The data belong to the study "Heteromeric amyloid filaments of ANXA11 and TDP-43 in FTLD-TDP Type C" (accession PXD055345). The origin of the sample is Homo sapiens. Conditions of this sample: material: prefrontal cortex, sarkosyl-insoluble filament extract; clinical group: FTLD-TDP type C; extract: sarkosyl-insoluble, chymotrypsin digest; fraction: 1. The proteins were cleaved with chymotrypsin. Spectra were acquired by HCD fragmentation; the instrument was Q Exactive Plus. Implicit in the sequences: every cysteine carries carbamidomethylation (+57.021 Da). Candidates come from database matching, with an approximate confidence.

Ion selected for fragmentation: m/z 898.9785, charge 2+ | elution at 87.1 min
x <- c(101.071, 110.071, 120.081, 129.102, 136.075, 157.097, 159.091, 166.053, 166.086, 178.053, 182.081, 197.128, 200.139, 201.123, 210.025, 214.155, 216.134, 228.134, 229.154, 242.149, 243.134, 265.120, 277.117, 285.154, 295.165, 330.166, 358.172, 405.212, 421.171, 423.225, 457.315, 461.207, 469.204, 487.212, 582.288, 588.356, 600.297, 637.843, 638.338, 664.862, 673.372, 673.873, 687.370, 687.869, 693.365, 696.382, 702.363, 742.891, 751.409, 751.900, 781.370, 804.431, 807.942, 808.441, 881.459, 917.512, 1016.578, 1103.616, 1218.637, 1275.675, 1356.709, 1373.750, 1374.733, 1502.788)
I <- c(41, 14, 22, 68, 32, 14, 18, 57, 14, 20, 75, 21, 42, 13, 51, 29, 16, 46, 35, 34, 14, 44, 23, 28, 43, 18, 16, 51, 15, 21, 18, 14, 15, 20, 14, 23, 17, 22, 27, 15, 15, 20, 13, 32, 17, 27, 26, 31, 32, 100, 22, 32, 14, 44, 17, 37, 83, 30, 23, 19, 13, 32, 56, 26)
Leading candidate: KSKIMSELVSN(+0.98)GVQIY 0.98
PTMs: deamidation on N11
Mass error: +1.9 ppm
Bonds covered: 12 of 15
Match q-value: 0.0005
Precursor neutral mass: 1795.942 Da
Order taken from the database: K1-S2, K3-I4, S6-E7
Peaks accounted for:
  101.071 imm Q
  129.102 GV-CO internal
  136.075 imm Y
  157.097 GV internal
  182.081 y1
  200.139 VQ-CO internal
  214.155 QI-CO internal
  216.134 b2
  228.134 VQ internal
  242.149 QI internal
  243.134 EL internal
  285.154 GVQ internal
  295.165 y2
  330.166 SEL internal
  405.212 y3-H2O
  423.225 y3
  457.315 b4
  461.207 IMSE internal
  588.356 b5
  638.338 b12++
  687.869 b13++
  742.891 b14-H2O++
  751.900 b14++
  781.370 y7
  804.431 b7
  808.441 b15++
  917.512 b8
  1016.578 b9
  1103.616 b10
  1218.637 b11
  1275.675 b12
  1356.709 b13-H2O
  1374.733 b13
  1502.788 b14